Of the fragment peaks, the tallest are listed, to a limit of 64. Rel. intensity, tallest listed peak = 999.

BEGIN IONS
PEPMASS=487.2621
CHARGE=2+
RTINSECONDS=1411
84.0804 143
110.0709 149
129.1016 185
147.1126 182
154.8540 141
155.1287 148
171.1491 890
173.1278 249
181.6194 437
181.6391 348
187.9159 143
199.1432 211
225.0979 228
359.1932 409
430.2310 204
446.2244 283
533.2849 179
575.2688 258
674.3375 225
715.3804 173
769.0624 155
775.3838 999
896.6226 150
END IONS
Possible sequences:
1. VVTVESPDK, 99%
Theoretical neutral mass: 972.5128 Da | Share of listed intensity explained: 58% | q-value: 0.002 | Measured neutral mass: 972.510 Da
What each peak is: 775.3838 (y7), 171.1491 (a2), 359.1932 (y3), 446.2244 (y4), 575.2688 (y5), 674.3375 (y6), 199.1432 (b2), 129.1016 (y1-H2O), 147.1126 (y1), 84.0804 (immonium K-NH3)

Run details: Species: Arabidopsis thaliana. Sample details: genotype: DCS1 overexpression (YFP tag); treatment: immunoprecipitation bait DCS1 (YFP tag). Peptides were generated by digestion with trypsin. Mass spectrometer Orbitrap Fusion, fragmentation HCD.